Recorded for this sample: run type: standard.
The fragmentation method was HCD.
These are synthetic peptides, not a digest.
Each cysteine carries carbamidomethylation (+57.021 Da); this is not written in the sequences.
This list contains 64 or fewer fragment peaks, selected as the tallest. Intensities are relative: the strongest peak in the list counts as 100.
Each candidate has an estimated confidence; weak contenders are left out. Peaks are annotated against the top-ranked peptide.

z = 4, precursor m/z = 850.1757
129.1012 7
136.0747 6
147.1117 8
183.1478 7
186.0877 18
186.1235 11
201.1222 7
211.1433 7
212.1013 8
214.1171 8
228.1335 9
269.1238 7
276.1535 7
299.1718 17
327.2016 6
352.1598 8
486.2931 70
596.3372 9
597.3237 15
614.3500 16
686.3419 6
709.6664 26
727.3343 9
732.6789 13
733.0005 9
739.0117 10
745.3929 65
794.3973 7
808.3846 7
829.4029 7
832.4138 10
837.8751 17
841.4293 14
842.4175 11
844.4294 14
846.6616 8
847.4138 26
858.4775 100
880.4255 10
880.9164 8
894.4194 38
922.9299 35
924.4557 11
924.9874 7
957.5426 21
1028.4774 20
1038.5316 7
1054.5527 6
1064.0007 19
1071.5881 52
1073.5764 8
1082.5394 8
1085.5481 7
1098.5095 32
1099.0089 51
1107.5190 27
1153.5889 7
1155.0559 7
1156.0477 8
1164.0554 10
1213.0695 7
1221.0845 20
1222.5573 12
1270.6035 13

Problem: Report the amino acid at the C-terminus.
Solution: Lysine, K.

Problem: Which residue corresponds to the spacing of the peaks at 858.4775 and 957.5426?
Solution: That is a gap of 99.0651, so it matches valine (V) (residue mass 99.0684).

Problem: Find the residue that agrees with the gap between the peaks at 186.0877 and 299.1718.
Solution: Observed 113.0841, residue mass 113.0841, matched to leucine or isoleucine (L/I).

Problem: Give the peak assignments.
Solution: {"y1 +K": 147.1117, "y2 +E": 276.1535, "y4 +PL": 486.2931, "y5 +Q": 614.3500, "y6 +M": 745.3929, "y7 +I": 858.4775, "y8 +V": 957.5426, "y9 +N": 1071.5881, "b2 +GQ": 186.0877, "b3 +L": 299.1718, "b14++": 837.8751, "b15++ +I": 894.4194, "b16++ +G": 922.9299, "b18++ +PN": 1028.4774, "b19++ +A": 1064.0007, "b19+++": 709.6664, "b20++ +S": 1107.5190, "b21++ +I": 1164.0554, "b22++ +N": 1221.0845, "b23++ +V": 1270.6035, "b23+++": 847.4138, "y1-H2O": 129.1012, "y5-H2O": 596.3372, "y5-NH3": 597.3237, "y9-NH3": 1054.5527, "b20-H2O++": 1098.5095, "b20-NH3++": 1099.0089, "b21-H2O++": 1155.0559, "internal-PL-CO": 183.1478, "internal-NV-CO": 186.1235, "internal-LS": 201.1222, "internal-PL": 211.1433, "internal-PN": 212.1013, "internal-NV": 214.1171, "internal-IN": 228.1335, "internal-GPN": 269.1238, "internal-INV": 327.2016, "imm(Y)": 136.0747}

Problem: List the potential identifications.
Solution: GQLLEDDKHLSDYCIGPNASINVIMQPLEK 0.99

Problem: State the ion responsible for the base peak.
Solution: Ion y7 is the peak at m/z 858.4775: the last 7 residues (IMQPLEK), charge 1+.

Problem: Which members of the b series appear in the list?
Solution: b2, b3, b14, b15, b16, b18, b19, b20, b21, b22 and b23.